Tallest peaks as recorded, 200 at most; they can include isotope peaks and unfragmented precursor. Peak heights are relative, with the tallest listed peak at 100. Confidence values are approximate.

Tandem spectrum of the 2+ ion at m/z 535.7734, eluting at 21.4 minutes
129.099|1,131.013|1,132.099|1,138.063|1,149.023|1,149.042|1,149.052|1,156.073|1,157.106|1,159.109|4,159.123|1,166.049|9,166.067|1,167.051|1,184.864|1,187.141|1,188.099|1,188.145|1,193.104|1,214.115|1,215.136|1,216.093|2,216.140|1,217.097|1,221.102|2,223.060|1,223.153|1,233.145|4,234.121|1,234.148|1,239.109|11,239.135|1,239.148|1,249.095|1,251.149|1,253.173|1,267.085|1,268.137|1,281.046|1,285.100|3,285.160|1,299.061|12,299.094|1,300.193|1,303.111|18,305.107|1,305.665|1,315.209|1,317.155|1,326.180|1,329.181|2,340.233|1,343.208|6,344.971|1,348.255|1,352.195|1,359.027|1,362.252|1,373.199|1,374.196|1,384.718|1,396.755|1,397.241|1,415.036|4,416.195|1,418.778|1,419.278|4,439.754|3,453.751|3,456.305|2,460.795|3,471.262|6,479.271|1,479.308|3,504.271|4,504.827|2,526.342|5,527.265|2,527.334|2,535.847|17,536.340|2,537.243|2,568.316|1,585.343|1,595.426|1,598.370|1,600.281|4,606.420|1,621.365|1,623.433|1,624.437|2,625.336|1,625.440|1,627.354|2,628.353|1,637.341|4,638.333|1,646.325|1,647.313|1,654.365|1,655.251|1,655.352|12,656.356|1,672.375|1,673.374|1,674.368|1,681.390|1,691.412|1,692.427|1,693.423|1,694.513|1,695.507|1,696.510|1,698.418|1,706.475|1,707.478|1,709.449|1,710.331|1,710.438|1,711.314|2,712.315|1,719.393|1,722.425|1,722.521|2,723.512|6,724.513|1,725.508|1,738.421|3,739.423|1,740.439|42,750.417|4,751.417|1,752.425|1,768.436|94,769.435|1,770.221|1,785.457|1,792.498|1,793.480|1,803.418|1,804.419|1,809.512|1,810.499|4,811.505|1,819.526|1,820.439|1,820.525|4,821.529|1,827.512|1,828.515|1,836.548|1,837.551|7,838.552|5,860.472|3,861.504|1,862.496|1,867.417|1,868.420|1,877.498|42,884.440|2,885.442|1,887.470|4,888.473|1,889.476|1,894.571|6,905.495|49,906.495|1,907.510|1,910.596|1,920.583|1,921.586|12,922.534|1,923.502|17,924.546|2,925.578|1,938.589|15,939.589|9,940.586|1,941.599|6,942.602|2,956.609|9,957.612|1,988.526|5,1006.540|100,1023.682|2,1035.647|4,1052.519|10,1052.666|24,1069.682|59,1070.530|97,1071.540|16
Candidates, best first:
1. SVRQPSLHM[Oxidation] (99%)
Elemental formula: C44H75N15O14S; Theoretical neutral mass: 1069.5339 Da; Precursor mass error: -1.5 ppm; Explained intensity: 32%; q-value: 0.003
Matched peaks: 303.111 [y2], 416.195 [y3], 600.281 [y5], 884.440 [y7], 343.208 [b3], 568.316 [b5], 655.352 [b6], 768.436 [b7], 384.718 [b7 2+], 905.495 [b8], 285.100 [y2-H2O], 352.195 [y3-CH4SO], 710.331 [y6-H2O], 711.314 [y6-NH3], 820.439 [y7-CH4SO], 867.417 [y7-NH3], 326.180 [b3-NH3], 637.341 [b6-H2O], 627.354 [a6], 740.439 [a7], 877.498 [a8], 527.265 [precursor-NH3 2+], 628.353 [a6 13C], 656.356 [b6 13C], 712.315 [y6-NH3 13C], 769.435 [b7 13C], 868.420 [y7-NH3 13C], 885.442 [y7 13C], 906.495 [b8 13C]

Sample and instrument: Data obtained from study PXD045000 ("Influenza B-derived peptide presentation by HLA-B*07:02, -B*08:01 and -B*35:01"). The sample was sourced from Homo sapiens. Sample conditions: strain: C1R.B*07:02; material: B-lymphoblastoid cells; genotype: transfected with HLA-B*07:02; treatment: uninfected; extract: HLA class I peptides immunopurified with W6/32 antibody; fraction: pool 3. There was no protease digestion in this experiment. The experiment used Q Exactive as its mass spectrometer.